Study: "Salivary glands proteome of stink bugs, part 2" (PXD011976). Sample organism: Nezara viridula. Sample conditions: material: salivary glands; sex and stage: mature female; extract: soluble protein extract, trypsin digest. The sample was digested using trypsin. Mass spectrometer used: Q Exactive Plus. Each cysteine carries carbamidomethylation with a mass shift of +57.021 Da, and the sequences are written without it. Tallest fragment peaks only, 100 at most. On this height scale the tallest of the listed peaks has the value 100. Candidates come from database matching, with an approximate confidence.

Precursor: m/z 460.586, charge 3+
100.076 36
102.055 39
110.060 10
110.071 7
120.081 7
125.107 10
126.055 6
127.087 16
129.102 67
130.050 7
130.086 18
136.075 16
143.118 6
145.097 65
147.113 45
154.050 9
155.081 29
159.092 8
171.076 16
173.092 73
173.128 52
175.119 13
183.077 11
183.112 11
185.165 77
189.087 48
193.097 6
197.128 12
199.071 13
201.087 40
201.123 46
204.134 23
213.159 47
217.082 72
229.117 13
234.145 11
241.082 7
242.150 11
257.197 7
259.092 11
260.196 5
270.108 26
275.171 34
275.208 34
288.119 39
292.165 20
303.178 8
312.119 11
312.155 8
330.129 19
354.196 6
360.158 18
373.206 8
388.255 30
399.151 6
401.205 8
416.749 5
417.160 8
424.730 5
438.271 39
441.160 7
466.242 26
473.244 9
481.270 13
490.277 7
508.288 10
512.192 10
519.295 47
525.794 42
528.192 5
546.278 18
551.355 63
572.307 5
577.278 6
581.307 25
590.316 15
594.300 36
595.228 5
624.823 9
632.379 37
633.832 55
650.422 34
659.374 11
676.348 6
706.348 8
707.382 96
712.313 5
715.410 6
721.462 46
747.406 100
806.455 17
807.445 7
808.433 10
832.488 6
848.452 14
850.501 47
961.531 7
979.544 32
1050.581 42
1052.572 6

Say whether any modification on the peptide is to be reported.
Nope.

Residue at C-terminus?
K (lysine).

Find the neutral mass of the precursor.
Result 1378.736 Da; calc: (m/z − 1.00728) × 3.

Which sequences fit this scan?
LSEAEEAVLYKK 99%

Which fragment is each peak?
147.113 → y1
275.208 → y2
438.271 → y3
551.355 → y4
650.422 → y5
721.462 → y6
850.501 → y7
979.544 → y8
490.277 → y8(2+)
1050.581 → y9
525.794 → y9(2+)
590.316 → y10(2+)
633.832 → y11(2+)
201.123 → b2
401.205 → b4
129.102 → y1-H2O
130.086 → y1-NH3
257.197 → y2-H2O
832.488 → y7-H2O
416.749 → y7-H2O(2+)
961.531 → y8-H2O
481.270 → y8-H2O(2+)
581.307 → y10-H2O(2+)
624.823 → y11-H2O(2+)
183.112 → b2-H2O
312.155 → b3-H2O
712.313 → b7-H2O
173.128 → a2
373.206 → a4
312.119 → int(EAE-H2O)
330.129 → int(EAE)
417.160 → int(SEAE)
102.055 → imm E
136.075 → imm Y
Further peaks fit a co-eluting peptide: ATDIMLAGK, 2+, precursor 460.25. Ions: b2 173.092, y2 204.134, y3 275.171, b3 288.119, y4 388.255, y5 519.295, y6 632.379, y7 747.406, y8 848.452